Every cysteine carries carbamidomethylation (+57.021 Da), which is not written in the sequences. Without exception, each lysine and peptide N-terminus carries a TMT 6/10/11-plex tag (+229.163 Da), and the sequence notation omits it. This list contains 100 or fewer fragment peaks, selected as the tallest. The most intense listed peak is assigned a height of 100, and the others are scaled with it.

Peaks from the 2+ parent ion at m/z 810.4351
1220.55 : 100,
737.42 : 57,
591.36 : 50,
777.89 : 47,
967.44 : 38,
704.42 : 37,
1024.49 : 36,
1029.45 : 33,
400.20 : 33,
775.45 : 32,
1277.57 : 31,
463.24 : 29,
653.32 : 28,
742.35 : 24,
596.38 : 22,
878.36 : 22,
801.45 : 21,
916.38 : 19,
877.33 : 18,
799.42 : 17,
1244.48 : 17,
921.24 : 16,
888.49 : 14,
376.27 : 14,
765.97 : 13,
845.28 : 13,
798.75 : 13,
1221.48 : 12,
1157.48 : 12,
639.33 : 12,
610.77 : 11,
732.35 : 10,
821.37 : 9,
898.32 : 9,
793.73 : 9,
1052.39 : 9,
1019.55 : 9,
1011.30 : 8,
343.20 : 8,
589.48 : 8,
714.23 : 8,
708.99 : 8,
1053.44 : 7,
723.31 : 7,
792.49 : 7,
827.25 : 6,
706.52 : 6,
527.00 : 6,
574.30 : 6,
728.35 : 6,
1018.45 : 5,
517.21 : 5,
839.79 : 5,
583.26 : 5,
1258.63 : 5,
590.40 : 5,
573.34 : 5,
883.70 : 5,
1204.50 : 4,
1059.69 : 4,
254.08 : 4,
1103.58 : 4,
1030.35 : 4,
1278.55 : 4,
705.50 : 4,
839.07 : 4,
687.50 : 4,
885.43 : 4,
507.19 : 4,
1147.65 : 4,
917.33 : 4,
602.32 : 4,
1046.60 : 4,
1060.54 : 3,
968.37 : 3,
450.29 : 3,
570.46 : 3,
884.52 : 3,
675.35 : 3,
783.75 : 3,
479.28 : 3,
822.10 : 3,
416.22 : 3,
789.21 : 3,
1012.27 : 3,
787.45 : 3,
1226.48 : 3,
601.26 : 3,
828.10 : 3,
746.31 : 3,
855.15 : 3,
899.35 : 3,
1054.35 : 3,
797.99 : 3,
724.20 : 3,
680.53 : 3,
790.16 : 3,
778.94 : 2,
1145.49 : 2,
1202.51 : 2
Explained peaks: 343.20: y4, 400.20: y5, 416.22: b2, 517.21: b3, 574.30: b4, 596.38: y7, 653.32: y8 or b5-18, 742.35: b6, 799.42: b7, 801.45: p-18(2+), 821.37: y10, 878.36: y11, 967.44: b9, 968.37: b9 iso1, 1024.49: b10, 1046.60: y13, 1202.51: b12-18, 1204.50: y15, 1220.55: b12, 1221.48: b12 iso1, 1277.57: b13, 1278.55: b13 iso1
Candidates, best first:
1) GETGPAGPAGPVGPVGA - very strong, 99%
Modified residues: only the fixed ones | Calculated monoisotopic mass: 1618.8518 Da | Mass error: +2.4 ppm | Bond coverage: 9 of 16 | Protein match: Collagen alpha-1(I) chain (COL1A1, P02452) | Observed mass: 1618.856 Da

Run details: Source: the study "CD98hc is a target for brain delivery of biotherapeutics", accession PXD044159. The sample is from Homo sapiens. Digestion of the proteins employed trypsin. The instrument was Orbitrap Fusion, and the fragmentation method was CID. MS2 resolution: low (0.5 m/z tolerance).